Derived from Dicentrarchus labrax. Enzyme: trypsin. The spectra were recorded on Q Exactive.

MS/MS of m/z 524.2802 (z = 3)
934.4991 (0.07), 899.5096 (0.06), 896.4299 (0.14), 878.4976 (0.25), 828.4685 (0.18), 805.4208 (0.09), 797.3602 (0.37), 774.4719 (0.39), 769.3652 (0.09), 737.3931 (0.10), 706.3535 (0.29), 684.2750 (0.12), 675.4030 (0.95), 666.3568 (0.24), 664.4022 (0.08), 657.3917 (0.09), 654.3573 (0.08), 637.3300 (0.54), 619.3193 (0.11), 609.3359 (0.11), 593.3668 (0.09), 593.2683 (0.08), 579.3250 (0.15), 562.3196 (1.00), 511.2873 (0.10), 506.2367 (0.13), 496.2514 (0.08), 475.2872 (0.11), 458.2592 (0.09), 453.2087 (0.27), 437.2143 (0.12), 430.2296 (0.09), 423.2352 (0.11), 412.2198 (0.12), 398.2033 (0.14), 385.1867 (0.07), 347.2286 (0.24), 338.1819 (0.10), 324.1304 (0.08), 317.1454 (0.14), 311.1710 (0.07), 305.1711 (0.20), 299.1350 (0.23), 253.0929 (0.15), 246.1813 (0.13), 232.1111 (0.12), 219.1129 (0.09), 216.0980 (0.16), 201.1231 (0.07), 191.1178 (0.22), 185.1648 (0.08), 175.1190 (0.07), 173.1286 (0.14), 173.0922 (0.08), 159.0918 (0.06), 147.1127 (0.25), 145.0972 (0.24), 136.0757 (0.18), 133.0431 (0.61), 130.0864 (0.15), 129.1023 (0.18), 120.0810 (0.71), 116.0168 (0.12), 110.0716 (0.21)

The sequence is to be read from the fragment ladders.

The precursor sits at m/z 524.2802 with charge 3+, so the neutral mass is 1569.819 Da.

y ions in order from the C-terminus, measured from water plus a proton (19.018):
y1 147.1127: +128.0949 = K
y2 246.1813: +99.0686 = V
y3 347.2286: +101.0473 = T
y4 475.2872: +128.0586 = Q
y5 562.3196: +87.0324 = S
y6 675.4030: +113.0834 = L/I
y7 774.4719: +99.0689 = V
y8 934.4991: +160.0272 = C(+57.02)
Spacing between the final y ion and MH+: 636.33 = an open gap

Here is the b series, read from the N-terminus and starting from a proton (1.007):
b2 201.1231: +200.1158 = possibly L/I + S, or T + V (order not shown)
b3 338.1819: +137.0588 = H
b4 453.2087: +115.0268 = D
b6 637.3300: +184.1213 = possibly A + L/I (order not shown)
b7 797.3602: +160.0302 = C(+57.02)
b8 896.4299: +99.0697 = V

Combined: {200.1158}HD{184.1213}C[Carbamidomethyl]VLSQTVK. These steps give only the mass of each gap. Leu and Ile weigh the same, so both are written L.

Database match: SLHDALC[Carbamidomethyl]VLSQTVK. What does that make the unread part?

SL accounts for the 200.1158 gap (calc. 200.116).
AL accounts for the 184.1213 gap (calc. 184.121).
Peptide mass: 1569.818 Da (calculated).

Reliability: secure, 99%
Identified fragments: 110.0716 imm H, 129.1023 y1-H2O+, 130.0864 y1-NH3+, 133.0431 imm C(cam), 147.1127 y1+, 173.1286 a2+, 201.1231 b2+, 216.0980 internal SQ, 246.1813 y2+, 253.0929 internal HD, 299.1350 internal SQT-H2O, 317.1454 internal SQT, 324.1304 internal HDA, 338.1819 b3+, 347.2286 y3+, 430.2296 internal LSQT, 437.2143 internal LHDA, 453.2087 b4+, 458.2592 y4-NH3+, 475.2872 y4+, 496.2514 b9-H2O++, 506.2367 b5-H2O+, 562.3196 y5+, 609.3359 a6+, 619.3193 b6-H2O+, 637.3300 b6+, 657.3917 y6-H2O+, 675.4030 y6+, 769.3652 a7+, 774.4719 y7+, 797.3602 b7+, 896.4299 b8+, 934.4991 y8+